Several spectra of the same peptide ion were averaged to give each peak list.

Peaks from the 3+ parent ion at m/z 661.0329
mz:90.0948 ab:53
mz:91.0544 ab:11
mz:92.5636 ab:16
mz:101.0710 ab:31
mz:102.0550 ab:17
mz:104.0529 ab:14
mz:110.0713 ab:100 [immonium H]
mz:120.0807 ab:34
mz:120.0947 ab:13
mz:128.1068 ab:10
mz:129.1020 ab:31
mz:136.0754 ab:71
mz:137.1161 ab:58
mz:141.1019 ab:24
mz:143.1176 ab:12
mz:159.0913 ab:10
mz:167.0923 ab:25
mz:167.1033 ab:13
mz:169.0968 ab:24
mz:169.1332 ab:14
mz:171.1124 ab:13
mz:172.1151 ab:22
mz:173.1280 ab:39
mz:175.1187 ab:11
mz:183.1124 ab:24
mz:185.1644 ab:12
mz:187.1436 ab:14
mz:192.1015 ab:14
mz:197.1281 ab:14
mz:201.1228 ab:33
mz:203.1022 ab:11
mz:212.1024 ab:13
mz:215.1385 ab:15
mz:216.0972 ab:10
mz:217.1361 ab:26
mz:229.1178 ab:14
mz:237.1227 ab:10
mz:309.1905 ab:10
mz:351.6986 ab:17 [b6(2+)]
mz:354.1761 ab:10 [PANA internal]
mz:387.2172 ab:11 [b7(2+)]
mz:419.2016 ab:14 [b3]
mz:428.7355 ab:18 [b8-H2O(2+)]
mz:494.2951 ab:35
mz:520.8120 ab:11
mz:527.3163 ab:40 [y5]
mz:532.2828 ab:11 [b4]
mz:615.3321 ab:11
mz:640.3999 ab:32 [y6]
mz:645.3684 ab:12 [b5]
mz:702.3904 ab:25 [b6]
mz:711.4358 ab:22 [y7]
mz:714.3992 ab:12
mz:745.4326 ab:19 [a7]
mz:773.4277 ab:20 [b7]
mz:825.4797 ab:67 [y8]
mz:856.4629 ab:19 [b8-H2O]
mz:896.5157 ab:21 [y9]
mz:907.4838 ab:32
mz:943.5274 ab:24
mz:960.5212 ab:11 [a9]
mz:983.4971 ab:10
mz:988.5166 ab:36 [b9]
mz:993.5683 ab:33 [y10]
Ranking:
- HR[Label:13C(6)15N(4)]DLLGATNPANALAGTLR[Label:13C(6)15N(4)]: 99%
Modifications: a heavy SILAC label on R2 and a heavy SILAC label on R19
Chemical formula: C71[13C]12H141N21[15N]8O26
Share of listed intensity explained: 37%
Protein's organism: Escherichia coli
Residues the ladder does not order: H1-D3, T8-N9, A15-R19

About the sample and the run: Source organism: Escherichia coli. Fragmented using HCD.